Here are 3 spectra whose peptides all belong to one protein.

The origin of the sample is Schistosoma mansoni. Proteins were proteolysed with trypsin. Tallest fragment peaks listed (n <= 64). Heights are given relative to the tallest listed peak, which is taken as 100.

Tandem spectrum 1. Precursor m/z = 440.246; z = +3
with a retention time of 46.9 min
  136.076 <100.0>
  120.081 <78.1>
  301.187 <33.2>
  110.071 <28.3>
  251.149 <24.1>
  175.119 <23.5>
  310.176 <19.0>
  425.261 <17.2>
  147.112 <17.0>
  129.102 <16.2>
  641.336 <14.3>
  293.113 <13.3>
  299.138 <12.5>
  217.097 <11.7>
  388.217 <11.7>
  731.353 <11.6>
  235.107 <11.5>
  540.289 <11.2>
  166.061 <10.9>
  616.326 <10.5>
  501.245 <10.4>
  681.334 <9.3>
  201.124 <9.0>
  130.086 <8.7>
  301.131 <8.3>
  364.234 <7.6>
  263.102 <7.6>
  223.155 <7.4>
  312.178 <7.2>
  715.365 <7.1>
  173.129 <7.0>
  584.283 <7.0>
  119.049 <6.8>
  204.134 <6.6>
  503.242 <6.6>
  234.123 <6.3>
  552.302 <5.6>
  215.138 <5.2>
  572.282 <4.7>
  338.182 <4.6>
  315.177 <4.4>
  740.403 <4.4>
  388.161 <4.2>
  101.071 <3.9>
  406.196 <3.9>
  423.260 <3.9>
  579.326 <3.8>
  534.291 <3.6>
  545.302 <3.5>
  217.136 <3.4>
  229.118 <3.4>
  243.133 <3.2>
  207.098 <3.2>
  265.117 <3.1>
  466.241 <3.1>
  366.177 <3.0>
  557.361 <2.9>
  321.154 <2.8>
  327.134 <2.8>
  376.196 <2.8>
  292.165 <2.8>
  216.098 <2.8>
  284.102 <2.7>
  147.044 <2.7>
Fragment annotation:
175.119: y1 +R
312.178: y2 +H
425.261: y3 +L
540.289: y4 +D
641.336: y5 +T
740.403: y6 +V
251.149: b2 +IH
364.234: b3 +I
579.326: b5 +SQ
223.155: a2
338.182: int. HIS
366.177: int. DLH
466.241: int. HISQ
101.071: Imm-Q
110.071: Imm-H
ID: IHISQVTDLHR
Chance of being right: 0.99

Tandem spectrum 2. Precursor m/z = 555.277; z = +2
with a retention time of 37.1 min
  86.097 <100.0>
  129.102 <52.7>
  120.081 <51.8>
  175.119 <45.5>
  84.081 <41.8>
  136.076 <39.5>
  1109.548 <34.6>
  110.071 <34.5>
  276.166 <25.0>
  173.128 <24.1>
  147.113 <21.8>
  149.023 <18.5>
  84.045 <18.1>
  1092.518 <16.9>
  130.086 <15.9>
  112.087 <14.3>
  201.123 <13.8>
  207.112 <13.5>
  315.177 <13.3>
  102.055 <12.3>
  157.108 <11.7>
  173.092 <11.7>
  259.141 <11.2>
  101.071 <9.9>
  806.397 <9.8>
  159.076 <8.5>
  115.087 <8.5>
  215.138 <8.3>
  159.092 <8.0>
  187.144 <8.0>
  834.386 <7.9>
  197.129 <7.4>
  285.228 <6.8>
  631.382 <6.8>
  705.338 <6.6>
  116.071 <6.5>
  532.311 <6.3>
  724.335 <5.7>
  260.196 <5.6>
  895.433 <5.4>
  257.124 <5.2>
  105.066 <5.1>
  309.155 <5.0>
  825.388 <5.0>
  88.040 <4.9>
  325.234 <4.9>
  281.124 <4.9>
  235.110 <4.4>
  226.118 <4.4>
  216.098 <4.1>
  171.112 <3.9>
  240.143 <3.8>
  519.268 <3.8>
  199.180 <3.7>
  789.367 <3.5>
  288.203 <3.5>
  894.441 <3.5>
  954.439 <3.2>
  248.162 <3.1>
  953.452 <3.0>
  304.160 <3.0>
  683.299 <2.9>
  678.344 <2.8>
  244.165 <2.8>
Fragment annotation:
175.119: y1 +R
276.166: y2 +T
825.388: y6
953.452: y7 +Q
519.268: b4
705.338: b5 +W
834.386: b6 +E
157.108: y1-H2O
259.141: y2-NH3
806.397: a6
1109.548: p
84.045: Imm-E-H2O
101.071: Imm-Q
102.055: Imm-E
112.087: Imm-R-NH3
120.081: Imm-F
159.092: Imm-W
ID: RQFSWETR
Chance of being right: 0.99

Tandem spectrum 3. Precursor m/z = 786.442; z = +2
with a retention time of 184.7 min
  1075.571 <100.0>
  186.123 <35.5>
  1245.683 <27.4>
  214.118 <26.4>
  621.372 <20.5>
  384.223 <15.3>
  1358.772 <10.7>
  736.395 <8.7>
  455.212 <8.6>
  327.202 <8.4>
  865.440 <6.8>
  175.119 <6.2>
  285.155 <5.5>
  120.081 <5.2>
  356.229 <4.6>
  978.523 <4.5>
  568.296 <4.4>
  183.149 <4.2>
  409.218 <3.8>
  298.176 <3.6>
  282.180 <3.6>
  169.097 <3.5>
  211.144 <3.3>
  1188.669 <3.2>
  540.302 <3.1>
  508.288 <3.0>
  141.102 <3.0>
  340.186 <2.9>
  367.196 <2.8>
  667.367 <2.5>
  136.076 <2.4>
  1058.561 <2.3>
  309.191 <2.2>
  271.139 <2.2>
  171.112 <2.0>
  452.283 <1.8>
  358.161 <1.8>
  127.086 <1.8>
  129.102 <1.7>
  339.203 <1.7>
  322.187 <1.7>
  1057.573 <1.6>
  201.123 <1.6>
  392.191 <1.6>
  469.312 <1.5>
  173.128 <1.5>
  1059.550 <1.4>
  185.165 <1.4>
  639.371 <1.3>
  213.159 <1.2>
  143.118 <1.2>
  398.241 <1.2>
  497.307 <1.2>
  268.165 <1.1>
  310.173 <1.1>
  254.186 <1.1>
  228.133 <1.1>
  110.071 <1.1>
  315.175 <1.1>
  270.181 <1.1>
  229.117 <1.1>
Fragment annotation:
175.119: y1 +R
322.187: y2 +F
409.218: y3 +S
508.288: y4 +V
621.372: y5 +L
736.395: y6 +D
865.440: y7 +E
978.523: y8 +L
1075.571: y9 +P
1188.669: y10 +I
1245.683: y11 +G
1358.772: y12 +I
214.118: b2 +NV
327.202: b3 +I
384.223: b4 +G
497.307: b5 +I
392.191: y3-NH3
1057.573: y9-H2O
309.191: b3-H2O
310.173: b3-NH3
367.196: b4-NH3
186.123: a2
356.229: a4
469.312: a5
143.118: int. IG-CO
171.112: int. IG
183.149: int. IP-CO
185.165: int. VI-CO
201.123: int. DL-CO
211.144: int. IP
213.159: int. VI
229.117: int. DL
268.165: int. GIP
270.181: int. VIG
340.186: int. PLE
358.161: int. LED
455.212: int. PLED
568.296: int. PLEDL
667.367: int. PLEDLV
120.081: Imm-F
ID: NVIGIPLEDLVSFR
Chance of being right: 0.99

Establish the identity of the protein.
HTH La-type RNA-binding domain-containing protein (A0A3Q0KF80).

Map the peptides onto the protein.
RQFSWETR (251-258), IHISQVTDLHR (316-326), NVIGIPLEDLVSFR (327-340).

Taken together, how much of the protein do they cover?
The coverage comes to 33 of 519 residues, or 6%.